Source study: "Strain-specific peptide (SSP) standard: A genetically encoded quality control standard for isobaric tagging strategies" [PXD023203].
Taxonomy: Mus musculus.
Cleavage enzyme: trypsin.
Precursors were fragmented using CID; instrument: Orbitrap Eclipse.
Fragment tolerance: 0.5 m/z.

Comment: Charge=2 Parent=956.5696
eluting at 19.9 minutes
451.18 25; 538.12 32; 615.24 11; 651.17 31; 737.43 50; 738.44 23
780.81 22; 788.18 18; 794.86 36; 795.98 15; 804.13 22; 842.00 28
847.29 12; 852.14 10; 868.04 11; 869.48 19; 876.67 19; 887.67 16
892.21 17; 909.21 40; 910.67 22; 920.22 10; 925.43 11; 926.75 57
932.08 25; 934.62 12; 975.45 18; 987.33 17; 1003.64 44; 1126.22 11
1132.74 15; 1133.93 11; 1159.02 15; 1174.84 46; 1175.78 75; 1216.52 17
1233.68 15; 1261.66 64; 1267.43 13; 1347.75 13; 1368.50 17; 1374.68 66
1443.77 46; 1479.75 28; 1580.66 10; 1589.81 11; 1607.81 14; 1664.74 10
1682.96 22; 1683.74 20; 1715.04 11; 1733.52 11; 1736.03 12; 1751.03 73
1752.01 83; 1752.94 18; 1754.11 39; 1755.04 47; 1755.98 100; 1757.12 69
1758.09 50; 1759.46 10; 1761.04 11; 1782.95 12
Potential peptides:
1. [TMTpro]-K[TMTpro]HEEELSK[TMTpro] (0.99)
Modifications: a TMTpro tag on the N-terminus, a TMTpro tag on K1 and a TMTpro tag on K8; Chemical formula: C66[13C]21H145N15[15N]6O25; Mass error: -0.0 ppm; Matched intensity: 31%; Backbone bonds with an ion: 6 of 7; From protein: NADPH-dependent 3-keto-steroid reductase Hsd3b5 (Hsd3b5, Q61694); Organism: Mus musculus; Precursor neutral mass: 1911.125 Da; Residues whose order the peaks leave open: H2-E3
Ions assigned: y1+ at 451.18, y2+ at 538.12, y3+ at 651.17, b1+ at 737.43, b1+ isotope at 738.44, y5+ at 909.21, a3+ at 975.45, b3+ at 1003.64, b4+ at 1132.74, b4+ isotope at 1133.93, y7+ at 1175.78, b5+ at 1261.66, b6+ at 1374.68, b7-H2O+ at 1443.77